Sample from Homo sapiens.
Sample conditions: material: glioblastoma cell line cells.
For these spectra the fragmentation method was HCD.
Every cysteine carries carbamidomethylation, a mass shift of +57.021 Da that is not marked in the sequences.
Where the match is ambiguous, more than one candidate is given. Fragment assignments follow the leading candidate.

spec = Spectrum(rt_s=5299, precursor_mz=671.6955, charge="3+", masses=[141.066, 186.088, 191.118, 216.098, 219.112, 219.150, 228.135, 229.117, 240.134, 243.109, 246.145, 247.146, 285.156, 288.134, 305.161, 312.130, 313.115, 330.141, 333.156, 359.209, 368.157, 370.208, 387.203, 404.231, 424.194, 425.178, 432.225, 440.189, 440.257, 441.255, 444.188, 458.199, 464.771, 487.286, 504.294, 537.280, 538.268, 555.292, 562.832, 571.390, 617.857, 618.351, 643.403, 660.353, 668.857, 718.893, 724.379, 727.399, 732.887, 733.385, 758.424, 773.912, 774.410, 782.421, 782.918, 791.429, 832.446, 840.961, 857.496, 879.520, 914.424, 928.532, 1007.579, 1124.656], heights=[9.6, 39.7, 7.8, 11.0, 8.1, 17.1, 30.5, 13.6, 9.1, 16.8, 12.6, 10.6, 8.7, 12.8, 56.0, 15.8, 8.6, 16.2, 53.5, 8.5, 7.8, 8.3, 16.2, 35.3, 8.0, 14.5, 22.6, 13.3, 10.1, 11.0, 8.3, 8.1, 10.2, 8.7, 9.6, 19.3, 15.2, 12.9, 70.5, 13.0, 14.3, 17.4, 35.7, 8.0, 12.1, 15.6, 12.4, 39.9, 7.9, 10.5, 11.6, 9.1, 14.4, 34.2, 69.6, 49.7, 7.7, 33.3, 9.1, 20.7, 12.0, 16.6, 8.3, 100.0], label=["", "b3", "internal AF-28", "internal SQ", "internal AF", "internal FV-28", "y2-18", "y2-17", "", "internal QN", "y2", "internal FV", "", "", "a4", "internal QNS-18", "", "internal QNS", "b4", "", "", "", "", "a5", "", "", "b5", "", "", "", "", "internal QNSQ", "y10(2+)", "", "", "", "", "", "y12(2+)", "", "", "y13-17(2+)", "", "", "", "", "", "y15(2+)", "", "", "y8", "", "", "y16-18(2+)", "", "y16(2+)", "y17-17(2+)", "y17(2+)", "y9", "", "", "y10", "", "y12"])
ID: GGAFVQNSQPVAVRGGGGKQV (very likely)
Modifications: none | Formula: C86H141N29O27 | Error: +4.7 ppm | Share of listed intensity explained: 62% | Bonds covered: 9 of 20 | Protein match: Kinesin-1 heavy chain (KIF5B, P33176) | Protein's organism: Homo sapiens | Measured neutral mass: 2012.065 Da | Order not shown by the fragments: G1-A3, N7-Q9, P10-V11, R14-K19, Q20-V21